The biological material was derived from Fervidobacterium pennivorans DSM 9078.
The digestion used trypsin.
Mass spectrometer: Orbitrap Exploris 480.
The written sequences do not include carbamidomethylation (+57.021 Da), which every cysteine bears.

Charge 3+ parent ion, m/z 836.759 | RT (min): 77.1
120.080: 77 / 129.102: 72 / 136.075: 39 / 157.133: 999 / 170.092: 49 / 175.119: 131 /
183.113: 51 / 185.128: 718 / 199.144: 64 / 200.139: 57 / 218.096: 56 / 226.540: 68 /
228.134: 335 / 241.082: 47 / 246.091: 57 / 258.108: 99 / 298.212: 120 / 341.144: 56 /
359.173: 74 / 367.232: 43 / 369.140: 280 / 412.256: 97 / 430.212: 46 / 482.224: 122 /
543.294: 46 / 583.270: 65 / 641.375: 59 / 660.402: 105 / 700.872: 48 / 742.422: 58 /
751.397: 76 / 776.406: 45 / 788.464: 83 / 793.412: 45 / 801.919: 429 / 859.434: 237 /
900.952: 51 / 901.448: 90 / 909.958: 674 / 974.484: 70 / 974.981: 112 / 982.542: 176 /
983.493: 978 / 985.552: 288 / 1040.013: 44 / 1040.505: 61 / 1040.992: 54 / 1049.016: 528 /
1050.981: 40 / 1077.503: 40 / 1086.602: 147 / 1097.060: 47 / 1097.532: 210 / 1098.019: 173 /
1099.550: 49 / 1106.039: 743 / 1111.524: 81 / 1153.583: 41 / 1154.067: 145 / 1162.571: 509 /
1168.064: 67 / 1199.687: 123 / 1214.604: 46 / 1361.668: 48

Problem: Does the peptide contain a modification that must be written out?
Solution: Nope.

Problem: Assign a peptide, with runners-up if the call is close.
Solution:
* AILNMFTDTTFRDGHQSLIATR [99%]

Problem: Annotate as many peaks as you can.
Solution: F immonium 120.080, a2 157.133, y1 175.119, b2 185.128, internal LN-CO 200.139, internal NM-CO 218.096, internal LN 228.134, internal NM 246.091, b3 298.212, internal LNM 359.173, b4 412.256, b5 543.294, y6 660.402, y12++ 700.872, y13++ 751.397, y7 788.464, y14-NH3++ 793.412, y14++ 801.919, y15++ 859.434, y16-H2O++ 900.952, y16-NH3++ 901.448, y16++ 909.958, y17-H2O++ 974.484, y17-NH3++ 974.981, y9 982.542, y17++ 983.493, y18-H2O++ 1040.013, y18-NH3++ 1040.505, y18++ 1049.016, y19++ 1106.039, y20-NH3++ 1154.067, y20++ 1162.571

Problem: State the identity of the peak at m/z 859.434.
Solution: The signal at m/z 859.434 corresponds to y15++, namely the last 15 residues (DTTFRDGHQSLIATR), charge 2+.

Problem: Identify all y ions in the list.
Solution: y1, y6, y7, y9, y12, y13, y14, y15, y16, y17, y18, y19 and y20.

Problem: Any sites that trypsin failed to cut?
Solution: 1, after R12.